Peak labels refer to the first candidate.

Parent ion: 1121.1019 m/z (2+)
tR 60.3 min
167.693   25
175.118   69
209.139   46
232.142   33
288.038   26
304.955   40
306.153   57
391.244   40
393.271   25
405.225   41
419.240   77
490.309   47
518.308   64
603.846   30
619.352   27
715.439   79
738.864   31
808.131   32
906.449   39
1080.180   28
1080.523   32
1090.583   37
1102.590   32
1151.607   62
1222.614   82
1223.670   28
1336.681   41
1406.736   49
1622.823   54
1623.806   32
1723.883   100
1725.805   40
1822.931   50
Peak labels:
- 175.118: y1+
- 715.439: y7+
- 1151.607: y11+
- 1222.614: y12+
- 1406.736: y14+
- 1622.823: y16+
- 1723.883: y17+
- 1822.931: y18+
- 419.240: b4+
- 518.308: b5+
- 619.352: b6+
- 906.449: b9+
- 1090.583: b11+
- 391.244: a4+
- 490.309: a5+
- 306.153: internal-PAH
- 405.225: internal-PAHV
Top hit: LPAHVTSEAIAASYDAGVLTVR
Match confidence: fairly high, 90%
Formula: C99H161N27O32 | Error: +4.1 ppm | Share of listed intensity explained: 65% | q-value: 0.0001 | Protein match: Heat shock protein Hsp (Heat-stress-induced ribosome-binding protein A) (hsp, O53673) | Protein positions: 118-139 | Protein's organism: Mycobacterium tuberculosis

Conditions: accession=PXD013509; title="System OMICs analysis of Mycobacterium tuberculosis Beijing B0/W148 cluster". The sample was taken from Mycobacterium tuberculosis. Conditions of this sample: material: cells; medium: Middlebrook 7H9 with OADC; extract: whole-cell lysate, in-gel trypsin digest. Protease used: trypsin. Mass spectrometer: Q Exactive.